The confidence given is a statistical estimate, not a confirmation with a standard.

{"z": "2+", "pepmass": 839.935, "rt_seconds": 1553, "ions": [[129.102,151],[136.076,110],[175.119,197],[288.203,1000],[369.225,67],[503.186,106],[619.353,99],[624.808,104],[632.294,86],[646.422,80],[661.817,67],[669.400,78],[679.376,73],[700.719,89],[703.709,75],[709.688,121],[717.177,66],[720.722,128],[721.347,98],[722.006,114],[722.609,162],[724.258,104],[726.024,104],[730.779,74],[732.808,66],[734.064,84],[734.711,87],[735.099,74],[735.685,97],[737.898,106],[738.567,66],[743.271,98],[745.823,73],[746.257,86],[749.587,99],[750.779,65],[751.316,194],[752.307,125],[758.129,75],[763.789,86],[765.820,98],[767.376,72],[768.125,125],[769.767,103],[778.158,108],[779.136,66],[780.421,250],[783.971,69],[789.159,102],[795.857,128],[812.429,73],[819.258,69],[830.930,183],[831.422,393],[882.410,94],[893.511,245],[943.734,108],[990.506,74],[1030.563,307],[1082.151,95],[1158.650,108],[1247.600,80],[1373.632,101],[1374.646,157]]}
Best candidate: QGYGDKHITLYDIR
Probability correct: 99%
Elemental formula: C75H115N21O23; Calculated monoisotopic mass: 1677.8475 Da; Matched intensity: 42%; Bonds covered: 7 of 13; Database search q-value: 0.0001; From protein: Transcription elongation factor SPT6 (SUPT6H, Q7KZ85); Position in protein: 1114-1127; Species: Homo sapiens; Observed mass: 1677.855 Da
Labelled peaks:
immonium Y 136.076
y1 175.119
y2 288.203
b5-H2O 503.186
y5 679.376
y13-NH3^2+ 767.376
y6 780.421
p-H2O^2+ 830.930
p-NH3^2+ 831.422
b8-NH3 882.410
y7 893.511
y8 1030.563
y9 1158.650
b12-H2O 1373.632
b12-NH3 1374.646

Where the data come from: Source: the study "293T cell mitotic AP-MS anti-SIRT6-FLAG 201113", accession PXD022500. In terms of species, the sample is from Homo sapiens. Cleaved with trypsin. The spectra come from Q Exactive HF, and fragmentation was by HCD.